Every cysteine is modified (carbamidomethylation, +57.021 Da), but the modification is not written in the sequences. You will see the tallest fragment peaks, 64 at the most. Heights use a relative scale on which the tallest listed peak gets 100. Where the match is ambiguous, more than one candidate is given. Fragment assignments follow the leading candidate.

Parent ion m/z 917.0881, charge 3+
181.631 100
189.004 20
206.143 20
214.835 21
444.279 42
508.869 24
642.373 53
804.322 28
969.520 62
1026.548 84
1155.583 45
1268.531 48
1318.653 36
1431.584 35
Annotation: 444.279: y4, 642.373: y6 +PT, 969.520: y9 +PET, 1026.548: y10 +G, 1155.583: y11 +E, 1318.653: y12 +Y, 1268.531: b12
Candidate: TAHNTNENGSELYYEGPETPTPSLK - 90%
Modified residues: none
Chemical formula: C118H177N31O45
Monoisotopic mass: 2748.2515 Da
Error: -3.3 ppm
Bond coverage: 7 of 24
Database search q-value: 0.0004
Source protein: ULP1-interacting protein 4 (UIP4, Q08926)
Position in protein: 109-133
Organism: Saccharomyces cerevisiae
Residues whose order the peaks leave open: T1-L12, P17-T19, P20-T21, P22-K25

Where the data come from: Taxon: Saccharomyces cerevisiae. The sample: strain: BY4741; material: isolated vacuoles; genotype: vps35 deletion; time: stationary phase. Enzyme: trypsin. Mass spectrometer Orbitrap Eclipse, fragmentation HCD.